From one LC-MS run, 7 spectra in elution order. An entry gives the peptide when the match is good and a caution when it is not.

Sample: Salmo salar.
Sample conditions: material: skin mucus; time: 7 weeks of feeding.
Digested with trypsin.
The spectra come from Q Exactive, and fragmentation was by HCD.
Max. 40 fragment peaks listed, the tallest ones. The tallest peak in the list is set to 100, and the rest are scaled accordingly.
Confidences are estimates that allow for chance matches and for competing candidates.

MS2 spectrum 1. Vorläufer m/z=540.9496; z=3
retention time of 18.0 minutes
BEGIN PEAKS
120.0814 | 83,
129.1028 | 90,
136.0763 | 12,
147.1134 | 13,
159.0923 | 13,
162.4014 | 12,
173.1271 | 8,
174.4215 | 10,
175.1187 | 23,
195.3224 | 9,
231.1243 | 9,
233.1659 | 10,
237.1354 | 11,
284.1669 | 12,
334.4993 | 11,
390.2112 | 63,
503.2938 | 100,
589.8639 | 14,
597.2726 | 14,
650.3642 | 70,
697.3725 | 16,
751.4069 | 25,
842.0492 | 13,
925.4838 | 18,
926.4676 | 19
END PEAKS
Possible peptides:
1) QKHVAMSSTFINTR picked at isotope +1 (prob. 90%)
Marked peaks: y1 +R (175.12), y3 +NT (390.21), y4 +I (503.29), y5 +F (650.36), y6 +T (751.41), y8 +SS (925.48), internal HV (237.14), imm(F) (120.08)

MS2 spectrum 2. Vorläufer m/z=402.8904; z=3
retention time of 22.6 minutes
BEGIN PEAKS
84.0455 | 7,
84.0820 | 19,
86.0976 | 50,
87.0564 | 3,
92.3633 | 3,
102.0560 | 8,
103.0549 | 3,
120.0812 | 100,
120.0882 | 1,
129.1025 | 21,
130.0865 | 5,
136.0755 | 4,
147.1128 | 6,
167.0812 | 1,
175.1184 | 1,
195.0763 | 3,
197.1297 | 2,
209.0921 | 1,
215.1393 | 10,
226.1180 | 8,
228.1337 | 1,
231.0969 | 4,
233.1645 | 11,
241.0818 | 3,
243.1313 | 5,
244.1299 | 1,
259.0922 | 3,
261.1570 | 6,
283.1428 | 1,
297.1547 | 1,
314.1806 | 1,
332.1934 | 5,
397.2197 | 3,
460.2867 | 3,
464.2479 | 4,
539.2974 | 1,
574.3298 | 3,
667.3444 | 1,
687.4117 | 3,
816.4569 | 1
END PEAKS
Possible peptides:
1) FLEELNKANK picked at isotope +1 (prob. 98%)
Marked peaks: y1 +K (147.11), y3 +AN (332.19), y4 +K (460.29), y5 +N (574.33), y6 +L (687.41), y7 +E (816.46), b2 +FL (261.16), y1-H2O (129.10), y1-NH3 (130.09), y2-NH3 (244.13), y3-H2O (314.18), b8-H2O++ (464.25), a2 (233.16), internal LE-CO (215.14), internal LN (228.13), internal EE-CO (231.10), internal EE-H2O (241.08), internal LE (243.13), internal EE (259.09), imm(E-H2O) (84.05), imm(K-NH3) (84.08), imm(L/I) (86.10), imm(N) (87.06), imm(E) (102.06), imm(F) (120.08)

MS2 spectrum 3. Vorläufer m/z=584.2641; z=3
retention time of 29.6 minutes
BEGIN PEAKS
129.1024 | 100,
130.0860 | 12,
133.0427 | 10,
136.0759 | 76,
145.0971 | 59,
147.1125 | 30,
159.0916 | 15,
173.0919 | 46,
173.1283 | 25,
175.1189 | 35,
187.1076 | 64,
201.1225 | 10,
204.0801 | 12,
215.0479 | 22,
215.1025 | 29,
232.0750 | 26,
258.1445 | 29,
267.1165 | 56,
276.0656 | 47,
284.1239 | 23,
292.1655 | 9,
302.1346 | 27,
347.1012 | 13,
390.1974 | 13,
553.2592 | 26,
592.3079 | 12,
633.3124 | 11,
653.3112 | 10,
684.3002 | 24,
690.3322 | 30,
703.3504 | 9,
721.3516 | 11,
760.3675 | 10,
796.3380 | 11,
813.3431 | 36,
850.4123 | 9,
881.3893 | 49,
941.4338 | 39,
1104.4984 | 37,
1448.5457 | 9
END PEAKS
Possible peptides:
1) AC(cam)DVSLYKEMYNEK picked at isotope +1 (prob. 99%)
Marked peaks: y1 +K (147.11), y3 +NE (390.20), y4 +Y (553.26), y5 +M (684.30), y6 +E (813.34), y7 +K (941.43), y8 +Y (1104.50), b2 +AC(cam) (232.08), b3 +D (347.10), y1-H2O (129.10), y1-NH3 (130.09), y2-H2O (258.14), a2 (204.08), internal DVS-H2O (284.12), internal DVS (302.13), imm(C(cam)) (133.04), imm(Y) (136.08)

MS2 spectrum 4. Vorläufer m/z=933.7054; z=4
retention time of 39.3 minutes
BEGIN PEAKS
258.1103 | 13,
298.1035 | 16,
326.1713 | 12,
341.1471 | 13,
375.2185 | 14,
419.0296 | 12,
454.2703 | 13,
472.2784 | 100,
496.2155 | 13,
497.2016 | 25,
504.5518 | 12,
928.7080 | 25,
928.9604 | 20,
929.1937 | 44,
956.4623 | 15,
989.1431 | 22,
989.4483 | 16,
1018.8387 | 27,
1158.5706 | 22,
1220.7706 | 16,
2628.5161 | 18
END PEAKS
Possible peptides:
1) QEGAQYVSHGATGKGNDQIRFELTC(cam)YALYPEVK picked at isotope +2 (prob. 60%)
Marked peaks: y3 +EVK (375.22), y4 +P (472.28), y19++ (1158.57), y25+++ (956.46), b2 +QE (258.11), y4-H2O (454.27), b3-NH3 (298.10), b5-H2O (496.22), b5-NH3 (497.20), prec-H2O++++ (928.71), prec-NH3++++ (928.96), internal PEV (326.17)

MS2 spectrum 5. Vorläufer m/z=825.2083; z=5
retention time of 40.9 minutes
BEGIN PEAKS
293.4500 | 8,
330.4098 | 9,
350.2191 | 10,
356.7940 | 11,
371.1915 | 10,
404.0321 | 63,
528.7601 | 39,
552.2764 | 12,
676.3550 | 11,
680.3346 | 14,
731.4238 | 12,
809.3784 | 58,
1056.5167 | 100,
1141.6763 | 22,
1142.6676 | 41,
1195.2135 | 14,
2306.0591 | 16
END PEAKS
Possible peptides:
1) IHVSDQEMQSANANVDDNRLEELKTLLPGPEASSHFK picked at isotope +2 (prob. 55%)
Marked peaks: y10 (1056.52), y10++ (528.76), b3 +IHV (350.22), b5 +SD (552.28), b6 +Q (680.33), b7 +E (809.38)

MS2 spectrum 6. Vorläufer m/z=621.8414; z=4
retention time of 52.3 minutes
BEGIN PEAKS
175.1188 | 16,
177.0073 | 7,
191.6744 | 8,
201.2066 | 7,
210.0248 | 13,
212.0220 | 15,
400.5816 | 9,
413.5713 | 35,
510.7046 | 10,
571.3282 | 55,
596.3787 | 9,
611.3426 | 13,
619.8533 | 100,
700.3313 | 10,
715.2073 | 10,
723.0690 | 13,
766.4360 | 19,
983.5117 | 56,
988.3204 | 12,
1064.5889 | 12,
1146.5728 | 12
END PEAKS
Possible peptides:
1) WMLRGPIEYVPPAAVEVMLRR picked at isotope +1 (prob. 90%)
Marked peaks: y1 +R (175.12), y10++ (571.33), y11++ +P (619.85), y11+++ (413.57), b8 (983.51), b9 +Y (1146.57), y11-NH3++ (611.34)

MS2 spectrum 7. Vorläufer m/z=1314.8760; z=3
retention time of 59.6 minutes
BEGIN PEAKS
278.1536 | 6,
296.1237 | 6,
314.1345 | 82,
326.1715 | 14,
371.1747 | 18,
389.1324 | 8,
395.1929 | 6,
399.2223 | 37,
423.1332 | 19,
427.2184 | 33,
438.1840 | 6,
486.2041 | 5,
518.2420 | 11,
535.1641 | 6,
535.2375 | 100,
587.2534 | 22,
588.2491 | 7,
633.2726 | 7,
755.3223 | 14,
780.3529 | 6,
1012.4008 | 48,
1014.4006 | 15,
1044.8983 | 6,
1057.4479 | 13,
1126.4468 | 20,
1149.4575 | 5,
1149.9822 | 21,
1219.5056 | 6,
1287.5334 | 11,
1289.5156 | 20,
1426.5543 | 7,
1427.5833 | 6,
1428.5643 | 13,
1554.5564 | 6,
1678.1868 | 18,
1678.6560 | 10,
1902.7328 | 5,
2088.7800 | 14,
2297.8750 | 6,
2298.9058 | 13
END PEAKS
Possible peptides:
1) TPDIC(cam)PLFC(cam)DFYNPIGEC(cam)EWHYNPC(cam)GYPC(cam)MK picked at isotope +2 (prob. 80%)
2) TPDIC(cam)PLFC(cam)DFYN(deam)PIGEC(cam)EWHYNPC(cam)GYPC(cam)MK picked at isotope +1 (prob. 5%)
The 1 Da shift has two readings: isotope or deamidation.
Marked peaks, assuming the first: y2 +MK (278.15), y3 +C(cam) (438.18), y4 +P (535.24), y6 +GY (755.32), y8 +PC(cam) (1012.40), y9 +N (1126.45), y10 +Y (1289.52), y11 +H (1426.55), y18++ (1149.46), b3 +TPD (314.13), b4 +I (427.22), b5 +C(cam) (587.25), b10 (1219.51), b3-H2O (296.12), a4 (399.22), internal PDI (326.17), internal IC(cam)P (371.17), internal PC(cam)M (389.13), internal FC(cam)D (423.13), internal PDIC(cam) (486.20), internal C(cam)PLF (518.24), internal PLFC(cam)D (633.27)